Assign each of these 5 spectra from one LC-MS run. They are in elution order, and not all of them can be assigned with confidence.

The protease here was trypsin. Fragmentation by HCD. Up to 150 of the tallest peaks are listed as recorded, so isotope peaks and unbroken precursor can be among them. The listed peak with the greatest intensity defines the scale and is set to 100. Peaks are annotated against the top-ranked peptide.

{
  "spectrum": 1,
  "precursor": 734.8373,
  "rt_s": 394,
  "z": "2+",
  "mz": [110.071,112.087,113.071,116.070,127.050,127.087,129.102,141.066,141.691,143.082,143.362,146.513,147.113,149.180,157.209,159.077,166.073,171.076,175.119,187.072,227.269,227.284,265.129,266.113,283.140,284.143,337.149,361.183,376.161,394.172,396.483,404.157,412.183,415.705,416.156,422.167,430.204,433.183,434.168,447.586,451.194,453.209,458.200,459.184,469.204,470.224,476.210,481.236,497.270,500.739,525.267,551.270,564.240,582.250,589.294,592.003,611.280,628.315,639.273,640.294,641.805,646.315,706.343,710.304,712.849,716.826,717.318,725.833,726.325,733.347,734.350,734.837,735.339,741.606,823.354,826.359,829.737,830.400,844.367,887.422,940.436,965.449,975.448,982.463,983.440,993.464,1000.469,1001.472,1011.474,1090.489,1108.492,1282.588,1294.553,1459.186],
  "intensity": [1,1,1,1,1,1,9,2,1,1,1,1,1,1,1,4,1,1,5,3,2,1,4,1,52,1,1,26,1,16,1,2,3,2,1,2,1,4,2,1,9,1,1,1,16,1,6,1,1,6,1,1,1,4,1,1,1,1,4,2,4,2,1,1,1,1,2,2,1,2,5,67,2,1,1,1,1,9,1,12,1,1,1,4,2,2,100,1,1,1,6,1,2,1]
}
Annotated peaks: no assignments
Top hit: unassigned

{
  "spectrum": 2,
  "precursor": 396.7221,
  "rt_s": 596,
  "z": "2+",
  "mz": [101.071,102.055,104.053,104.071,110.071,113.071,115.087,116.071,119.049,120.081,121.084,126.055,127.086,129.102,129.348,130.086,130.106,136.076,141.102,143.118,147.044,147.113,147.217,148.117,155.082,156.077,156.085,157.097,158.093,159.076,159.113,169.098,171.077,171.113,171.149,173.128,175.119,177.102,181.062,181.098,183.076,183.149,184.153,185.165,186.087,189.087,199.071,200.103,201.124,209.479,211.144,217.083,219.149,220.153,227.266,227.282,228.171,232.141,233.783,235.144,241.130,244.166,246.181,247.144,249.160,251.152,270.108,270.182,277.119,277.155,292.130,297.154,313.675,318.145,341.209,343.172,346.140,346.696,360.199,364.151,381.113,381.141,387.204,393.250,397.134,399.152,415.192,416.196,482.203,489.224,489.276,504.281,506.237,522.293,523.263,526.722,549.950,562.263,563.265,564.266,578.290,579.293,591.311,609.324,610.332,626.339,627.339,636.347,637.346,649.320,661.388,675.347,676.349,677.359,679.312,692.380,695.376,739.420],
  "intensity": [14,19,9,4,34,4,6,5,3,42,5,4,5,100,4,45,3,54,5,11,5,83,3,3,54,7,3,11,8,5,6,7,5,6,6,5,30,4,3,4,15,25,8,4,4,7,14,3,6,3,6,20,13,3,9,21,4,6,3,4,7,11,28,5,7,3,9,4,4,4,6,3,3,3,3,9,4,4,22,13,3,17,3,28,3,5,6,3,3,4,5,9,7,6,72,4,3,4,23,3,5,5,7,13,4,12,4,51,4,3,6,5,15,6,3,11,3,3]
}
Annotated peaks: 101.071 (Q immonium), 129.102 (a2), 130.106 (a2 M+1), 136.076 (Y immonium), 157.097 (b2), 158.093 (y1-NH3), 175.119 (y1), 232.141 (y2), 270.182 (b3), 343.172 (y3-NH3), 360.199 (y3), 504.281 (int. VIYQ), 506.237 (y4-NH3), 523.263 (y4), 636.347 (y5), 637.346 (y5 M+1)
Top hit: GVIYQGR 0.70

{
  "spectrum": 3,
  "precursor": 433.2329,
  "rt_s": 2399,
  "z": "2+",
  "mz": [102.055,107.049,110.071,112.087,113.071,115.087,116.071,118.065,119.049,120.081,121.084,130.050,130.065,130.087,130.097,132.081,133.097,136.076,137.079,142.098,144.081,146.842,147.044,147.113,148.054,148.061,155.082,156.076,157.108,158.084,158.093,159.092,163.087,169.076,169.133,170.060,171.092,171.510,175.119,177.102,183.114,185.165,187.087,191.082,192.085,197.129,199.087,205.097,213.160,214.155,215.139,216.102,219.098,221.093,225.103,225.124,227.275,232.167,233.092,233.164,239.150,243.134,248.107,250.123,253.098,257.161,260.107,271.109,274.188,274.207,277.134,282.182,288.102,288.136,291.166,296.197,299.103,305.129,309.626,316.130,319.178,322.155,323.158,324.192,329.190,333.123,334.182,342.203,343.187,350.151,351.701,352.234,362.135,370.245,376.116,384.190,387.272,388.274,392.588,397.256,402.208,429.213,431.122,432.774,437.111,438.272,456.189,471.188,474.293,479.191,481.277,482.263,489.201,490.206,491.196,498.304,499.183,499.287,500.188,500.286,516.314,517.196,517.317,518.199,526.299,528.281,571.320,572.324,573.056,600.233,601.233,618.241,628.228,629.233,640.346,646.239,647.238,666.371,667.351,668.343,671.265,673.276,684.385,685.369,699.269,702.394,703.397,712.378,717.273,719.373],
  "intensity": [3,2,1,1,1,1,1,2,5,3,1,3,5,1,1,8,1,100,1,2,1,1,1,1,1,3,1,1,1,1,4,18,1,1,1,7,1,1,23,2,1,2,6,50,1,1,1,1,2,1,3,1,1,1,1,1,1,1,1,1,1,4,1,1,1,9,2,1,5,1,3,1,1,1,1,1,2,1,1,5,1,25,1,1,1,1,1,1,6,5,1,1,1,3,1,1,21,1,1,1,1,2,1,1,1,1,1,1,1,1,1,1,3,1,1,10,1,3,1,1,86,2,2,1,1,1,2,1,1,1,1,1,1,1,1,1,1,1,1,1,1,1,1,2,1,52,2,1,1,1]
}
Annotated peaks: no assignments
Top hit: no peptide assigned

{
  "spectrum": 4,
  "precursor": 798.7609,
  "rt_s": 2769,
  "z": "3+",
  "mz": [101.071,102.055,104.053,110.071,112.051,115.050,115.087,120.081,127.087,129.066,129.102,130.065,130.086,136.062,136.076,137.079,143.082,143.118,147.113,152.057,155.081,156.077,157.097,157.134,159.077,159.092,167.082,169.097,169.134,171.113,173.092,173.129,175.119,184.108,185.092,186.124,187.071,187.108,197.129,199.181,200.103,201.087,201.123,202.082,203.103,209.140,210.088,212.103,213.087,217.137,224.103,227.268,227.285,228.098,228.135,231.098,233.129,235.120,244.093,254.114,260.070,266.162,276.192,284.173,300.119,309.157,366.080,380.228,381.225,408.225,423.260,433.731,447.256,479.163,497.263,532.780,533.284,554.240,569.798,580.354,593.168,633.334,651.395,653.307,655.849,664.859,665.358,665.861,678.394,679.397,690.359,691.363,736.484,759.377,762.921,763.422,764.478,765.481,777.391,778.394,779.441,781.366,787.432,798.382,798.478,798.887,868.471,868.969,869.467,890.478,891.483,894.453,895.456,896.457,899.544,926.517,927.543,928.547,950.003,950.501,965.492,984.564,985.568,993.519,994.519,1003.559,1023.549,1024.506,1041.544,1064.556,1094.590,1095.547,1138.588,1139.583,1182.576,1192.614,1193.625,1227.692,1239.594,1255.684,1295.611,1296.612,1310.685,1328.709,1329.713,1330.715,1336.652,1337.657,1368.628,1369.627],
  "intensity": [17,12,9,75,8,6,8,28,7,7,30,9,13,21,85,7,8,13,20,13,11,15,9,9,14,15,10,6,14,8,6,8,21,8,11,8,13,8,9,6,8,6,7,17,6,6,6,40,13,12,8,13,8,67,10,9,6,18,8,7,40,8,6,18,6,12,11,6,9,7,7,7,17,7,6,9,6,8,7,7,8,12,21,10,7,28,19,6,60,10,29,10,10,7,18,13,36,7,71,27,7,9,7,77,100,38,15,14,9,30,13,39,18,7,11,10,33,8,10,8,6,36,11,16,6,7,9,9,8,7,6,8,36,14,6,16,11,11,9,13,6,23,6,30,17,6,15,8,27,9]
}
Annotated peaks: no assignments
Top hit: unknown

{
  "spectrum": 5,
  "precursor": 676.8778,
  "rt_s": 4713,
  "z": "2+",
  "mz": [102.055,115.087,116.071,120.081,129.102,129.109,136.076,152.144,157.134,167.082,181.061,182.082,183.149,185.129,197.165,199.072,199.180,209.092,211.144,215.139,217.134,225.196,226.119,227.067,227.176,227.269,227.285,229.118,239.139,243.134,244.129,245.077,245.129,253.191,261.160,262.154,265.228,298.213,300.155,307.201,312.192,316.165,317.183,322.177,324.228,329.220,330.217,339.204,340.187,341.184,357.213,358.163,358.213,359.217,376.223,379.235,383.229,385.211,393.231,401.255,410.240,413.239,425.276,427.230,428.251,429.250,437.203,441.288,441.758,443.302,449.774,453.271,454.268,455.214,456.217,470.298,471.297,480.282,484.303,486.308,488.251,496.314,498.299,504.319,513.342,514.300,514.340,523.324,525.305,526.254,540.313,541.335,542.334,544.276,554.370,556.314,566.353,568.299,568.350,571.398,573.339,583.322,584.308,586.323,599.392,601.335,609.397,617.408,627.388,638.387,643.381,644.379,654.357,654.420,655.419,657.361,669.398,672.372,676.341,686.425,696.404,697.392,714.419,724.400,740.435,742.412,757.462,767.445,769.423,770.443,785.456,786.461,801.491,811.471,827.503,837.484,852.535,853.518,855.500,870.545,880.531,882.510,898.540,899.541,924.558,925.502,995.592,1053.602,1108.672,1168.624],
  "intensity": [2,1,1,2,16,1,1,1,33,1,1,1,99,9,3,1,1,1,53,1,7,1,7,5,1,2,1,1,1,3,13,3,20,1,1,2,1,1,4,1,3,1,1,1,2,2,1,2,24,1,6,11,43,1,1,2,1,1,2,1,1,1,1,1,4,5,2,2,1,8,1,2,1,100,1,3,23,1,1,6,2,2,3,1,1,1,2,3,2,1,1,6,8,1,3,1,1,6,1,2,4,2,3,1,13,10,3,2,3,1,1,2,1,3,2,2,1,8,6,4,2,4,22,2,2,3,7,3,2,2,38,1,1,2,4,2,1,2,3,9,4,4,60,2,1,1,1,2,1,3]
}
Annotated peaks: no assignments
Top hit: no reliable match